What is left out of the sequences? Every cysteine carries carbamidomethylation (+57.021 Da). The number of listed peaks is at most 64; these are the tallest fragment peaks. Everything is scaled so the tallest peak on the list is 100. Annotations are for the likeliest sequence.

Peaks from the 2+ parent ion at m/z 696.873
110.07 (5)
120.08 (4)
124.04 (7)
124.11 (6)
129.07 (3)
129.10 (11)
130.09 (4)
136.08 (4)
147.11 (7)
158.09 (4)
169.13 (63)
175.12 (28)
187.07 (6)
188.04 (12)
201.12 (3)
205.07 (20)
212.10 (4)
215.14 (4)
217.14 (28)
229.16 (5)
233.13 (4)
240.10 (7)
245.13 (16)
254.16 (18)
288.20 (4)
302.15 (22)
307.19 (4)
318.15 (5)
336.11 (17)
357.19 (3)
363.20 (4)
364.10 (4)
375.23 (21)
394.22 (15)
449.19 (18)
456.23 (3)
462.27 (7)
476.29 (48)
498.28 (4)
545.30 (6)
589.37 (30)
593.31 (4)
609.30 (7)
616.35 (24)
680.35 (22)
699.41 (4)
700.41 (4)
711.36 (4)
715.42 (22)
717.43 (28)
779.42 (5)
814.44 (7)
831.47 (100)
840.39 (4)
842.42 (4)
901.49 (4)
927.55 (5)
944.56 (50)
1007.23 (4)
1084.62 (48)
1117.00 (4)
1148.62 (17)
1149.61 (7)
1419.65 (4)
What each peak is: 831.47 -> y7, 944.56 -> y8, 476.29 -> y4, 1084.62 -> y10-CH4SO, 589.37 -> y5, 175.12 -> y1, 217.14 -> a2, 717.43 -> y6, 302.15 -> b3, 375.23 -> y3, 205.07 -> GM(+15.99) internal, 449.19 -> b4, 1148.62 -> y10, 336.11 -> MGM(+15.99) internal, 245.13 -> b2, 814.44 -> y7-NH3, 318.15 -> GM(+15.99)I internal, 700.41 -> y6-NH3, 215.14 -> LT internal, 158.09 -> y1-NH3, 498.28 -> b5-CH4SO, 288.20 -> y2, 201.12 -> SL internal
Assignment: LMGM(+15.99)INQLTSLR, probability 0.99
Monoisotopic mass: 1391.7265 Da
Matched intensity: 61%
Bonds covered: 10 of 11
Source protein: Transcription factor SOX-5 (SOX5, P35711)
Location: 202-213
Taxon: Homo sapiens
Measured neutral mass: 1391.731 Da

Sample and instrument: Material from Homo sapiens was analysed. Acquired with HCD fragmentation.